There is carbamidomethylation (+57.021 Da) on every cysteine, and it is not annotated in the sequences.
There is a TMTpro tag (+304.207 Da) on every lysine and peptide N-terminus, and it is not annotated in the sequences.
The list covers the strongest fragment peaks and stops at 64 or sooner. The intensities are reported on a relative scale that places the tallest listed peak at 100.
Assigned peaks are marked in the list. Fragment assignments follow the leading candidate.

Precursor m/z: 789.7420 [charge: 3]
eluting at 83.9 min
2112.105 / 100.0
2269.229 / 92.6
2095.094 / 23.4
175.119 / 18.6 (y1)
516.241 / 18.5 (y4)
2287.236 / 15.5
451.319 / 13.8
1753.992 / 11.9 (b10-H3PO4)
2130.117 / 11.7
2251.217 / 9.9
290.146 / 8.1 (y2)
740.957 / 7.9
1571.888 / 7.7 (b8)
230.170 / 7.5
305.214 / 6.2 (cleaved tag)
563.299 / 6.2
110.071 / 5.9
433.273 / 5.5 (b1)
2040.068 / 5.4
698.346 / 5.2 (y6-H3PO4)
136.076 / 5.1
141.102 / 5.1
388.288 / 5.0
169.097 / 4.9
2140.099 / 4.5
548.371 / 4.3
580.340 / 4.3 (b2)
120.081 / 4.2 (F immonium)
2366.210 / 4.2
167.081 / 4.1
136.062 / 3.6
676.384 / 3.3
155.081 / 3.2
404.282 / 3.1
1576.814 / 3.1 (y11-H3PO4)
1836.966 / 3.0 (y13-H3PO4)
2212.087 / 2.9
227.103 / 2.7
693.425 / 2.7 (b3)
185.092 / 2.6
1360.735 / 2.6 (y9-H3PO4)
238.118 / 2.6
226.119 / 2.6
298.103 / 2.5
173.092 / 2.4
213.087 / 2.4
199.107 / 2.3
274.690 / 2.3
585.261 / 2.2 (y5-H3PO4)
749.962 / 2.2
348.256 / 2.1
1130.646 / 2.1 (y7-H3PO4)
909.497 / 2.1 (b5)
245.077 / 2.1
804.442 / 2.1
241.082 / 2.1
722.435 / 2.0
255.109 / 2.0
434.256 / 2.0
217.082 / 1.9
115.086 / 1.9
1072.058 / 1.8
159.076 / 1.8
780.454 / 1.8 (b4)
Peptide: QFLSETEKLS[Phospho]PEDR, probability 99%
PTMs: phosphorylation on S10; Molecular formula: C88[13C]14H166N21[15N]4O36P; Theoretical neutral mass: 2366.2016 Da; Error: +1.1 ppm; Order not shown by the fragments: T6-K8, L9-S10, P11-E12

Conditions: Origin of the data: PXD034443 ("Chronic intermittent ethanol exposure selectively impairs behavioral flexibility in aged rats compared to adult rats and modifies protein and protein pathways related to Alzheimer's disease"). Species sampled: Rattus norvegicus. Sample conditions: material: hippocampus; time: young adult (8 weeks old at start); extract: phosphopeptide enrichment; tmt mix: ethanol gavage and water gavage rats; fraction: 3. Proteolysis: trypsin. Measurements were performed with Q Exactive HF as the instrument.